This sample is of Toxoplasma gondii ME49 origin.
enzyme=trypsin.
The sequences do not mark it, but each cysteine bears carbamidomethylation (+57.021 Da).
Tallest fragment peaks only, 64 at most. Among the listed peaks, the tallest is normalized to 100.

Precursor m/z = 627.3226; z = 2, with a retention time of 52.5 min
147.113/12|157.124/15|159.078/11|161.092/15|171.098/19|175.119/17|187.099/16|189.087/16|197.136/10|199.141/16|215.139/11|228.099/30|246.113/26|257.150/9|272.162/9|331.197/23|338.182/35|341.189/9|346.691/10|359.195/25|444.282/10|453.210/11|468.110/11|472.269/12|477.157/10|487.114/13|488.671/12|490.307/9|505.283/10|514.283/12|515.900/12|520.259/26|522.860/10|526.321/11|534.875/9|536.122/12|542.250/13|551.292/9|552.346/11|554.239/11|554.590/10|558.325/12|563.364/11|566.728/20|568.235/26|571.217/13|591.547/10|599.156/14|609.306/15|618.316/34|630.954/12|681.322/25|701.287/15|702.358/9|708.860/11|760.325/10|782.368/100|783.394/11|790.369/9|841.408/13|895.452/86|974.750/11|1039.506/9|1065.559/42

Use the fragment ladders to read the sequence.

For the precursor at m/z 627.3226 in charge state 2+, the neutral mass is 1252.631 Da.

y series read C-terminus first; origin at water plus a proton (19.018):
y1 175.119: +156.101 = R
y2 338.182: +163.063 = Y
y3 453.210: +115.028 = D
y4 568.235: +115.025 = D
y5 681.322: +113.087 = L/I
y6 782.368: +101.046 = T
y7 895.452: +113.084 = L/I
y9 1065.559: +170.107 = a gap that could be A + V, or G + L/I
What remains between the final y ion and the whole peptide (MH+)? 188.08 = a gap that could be G + M, or S + T

b ladder (N-terminus first), start = proton (1.007):
b2 189.087: +188.080 = a gap that could be G + M, or S + T
b4 359.195: +170.108 = a gap that could be A + V, or G + L/I

So far the sequence reads [gap 188.080][gap 170.108]LTLDDYR, with masses in place of the unread parts. Each L may be isoleucine.

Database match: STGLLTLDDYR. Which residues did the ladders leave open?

The gap of 188.080 is ST, calculated 188.080.
The gap of 170.108 is GL, calculated 170.106.
Its calculated mass is 1252.630 Da, and the precursor gives 1252.631.

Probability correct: 0.99
Assignments: y6 at 782.368, y7 at 895.452, y9 at 1065.559, y2 at 338.182, precursor-H2O++ at 618.316, b3-H2O at 228.099, y4 at 568.235, b4 at 359.195, y5 at 681.322, a4 at 331.197, y1 at 175.119, b2 at 189.087, a2 at 161.092, y3 at 453.210, internal LT at 215.139, internal TG at 159.078, internal TGL at 272.162